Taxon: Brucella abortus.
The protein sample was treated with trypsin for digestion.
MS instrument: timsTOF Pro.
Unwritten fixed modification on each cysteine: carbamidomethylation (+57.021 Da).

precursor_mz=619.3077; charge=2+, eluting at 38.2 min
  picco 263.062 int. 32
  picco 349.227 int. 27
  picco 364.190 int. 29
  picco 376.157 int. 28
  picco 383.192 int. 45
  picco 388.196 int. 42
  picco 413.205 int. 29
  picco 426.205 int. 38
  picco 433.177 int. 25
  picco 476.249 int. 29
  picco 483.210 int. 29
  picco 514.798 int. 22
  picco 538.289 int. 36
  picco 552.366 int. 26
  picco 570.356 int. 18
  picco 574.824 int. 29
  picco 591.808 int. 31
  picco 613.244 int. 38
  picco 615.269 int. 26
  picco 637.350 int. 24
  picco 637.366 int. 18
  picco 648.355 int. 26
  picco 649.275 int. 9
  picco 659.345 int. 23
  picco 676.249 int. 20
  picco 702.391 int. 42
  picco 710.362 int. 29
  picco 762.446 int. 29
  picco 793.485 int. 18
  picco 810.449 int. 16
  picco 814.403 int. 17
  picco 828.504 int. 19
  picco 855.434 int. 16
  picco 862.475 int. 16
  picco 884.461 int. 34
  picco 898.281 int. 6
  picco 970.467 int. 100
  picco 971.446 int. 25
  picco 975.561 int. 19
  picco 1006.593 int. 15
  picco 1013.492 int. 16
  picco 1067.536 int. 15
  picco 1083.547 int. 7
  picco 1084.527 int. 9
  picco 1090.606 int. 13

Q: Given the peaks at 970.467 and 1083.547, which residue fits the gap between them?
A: The observed gap, 113.080, agrees with the residue mass of leucine or isoleucine (L/I), 113.084.

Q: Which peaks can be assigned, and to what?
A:
* 538.289 = y4
* 637.350 = y5 +V
* 855.434 = y7 +SM
* 970.467 = y8 +D
* 1083.547 = y9 +L
* 383.192 = b4

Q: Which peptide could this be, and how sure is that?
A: GPLDSMVLYDK (99%)

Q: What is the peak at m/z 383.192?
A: Ion b4 is the peak at m/z 383.192: the first 4 residues (GPLD), charge 1+.

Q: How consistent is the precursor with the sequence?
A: Theoretical m/z = 619.3103, thus error = -4.2 ppm.